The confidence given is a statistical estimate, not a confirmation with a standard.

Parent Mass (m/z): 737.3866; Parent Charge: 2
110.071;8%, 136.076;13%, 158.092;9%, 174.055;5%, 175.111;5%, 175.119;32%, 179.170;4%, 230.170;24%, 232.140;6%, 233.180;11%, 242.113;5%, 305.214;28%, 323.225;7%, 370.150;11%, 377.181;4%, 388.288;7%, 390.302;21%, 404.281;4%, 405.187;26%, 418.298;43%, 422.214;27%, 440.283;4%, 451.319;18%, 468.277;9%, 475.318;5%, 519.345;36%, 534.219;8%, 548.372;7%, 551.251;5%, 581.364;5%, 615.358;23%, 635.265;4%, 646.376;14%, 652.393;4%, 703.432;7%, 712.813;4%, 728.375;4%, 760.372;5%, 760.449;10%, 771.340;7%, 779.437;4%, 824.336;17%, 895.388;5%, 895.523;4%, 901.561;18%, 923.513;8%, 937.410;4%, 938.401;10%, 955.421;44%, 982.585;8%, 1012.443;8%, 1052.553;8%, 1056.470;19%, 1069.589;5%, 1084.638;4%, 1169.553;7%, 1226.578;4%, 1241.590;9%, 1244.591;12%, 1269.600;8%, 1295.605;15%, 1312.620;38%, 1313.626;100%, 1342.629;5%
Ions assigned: imm. Y = 136.076 | y1-NH3 = 158.092 | y1 = 175.119 | y2 = 232.140 | PSG internal = 242.113 | tag ion = 305.214 | a1 = 390.302 | y3-NH3 = 405.187 | b1 = 418.298 | y3 = 422.214 | b2 = 519.345 | PSGYE internal = 534.219 | y4 = 551.251 | b4 = 703.432 | parent-H2O++ = 728.375 | b5 = 760.449 | y6 = 771.340 | a6 = 895.523 | b6 = 923.513 | y8-H2O = 937.410 | y8-NH3 = 938.401 | y8 = 955.421 | b7 = 1052.553 | y9 = 1056.470
Candidate sequences:
#1 [+304.2071]-LTPSGYEW[+3.9949]GR, 90%
Mods: a TMTpro tag on the N-terminus and oxidation to kynurenine on W8 | Formula: C60[13C]7H101N15[15N]2O20 | Explained intensity: 45% | Bonds covered: 8 of 9 | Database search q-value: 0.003 | Source protein: Pre-mRNA-processing-splicing factor 8 (Prpf8, Q99PV0) | Neutral mass: 1472.759 Da

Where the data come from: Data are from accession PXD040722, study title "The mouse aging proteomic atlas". Sample origin: Mus musculus. Conditions of this sample: strain: C57BL/6J; genotype: wild type; mixed in run: ages 6, 15, 24 and 30 months. Proteolysis was carried out with trypsin. The measurements were made on Orbitrap Fusion Lumos.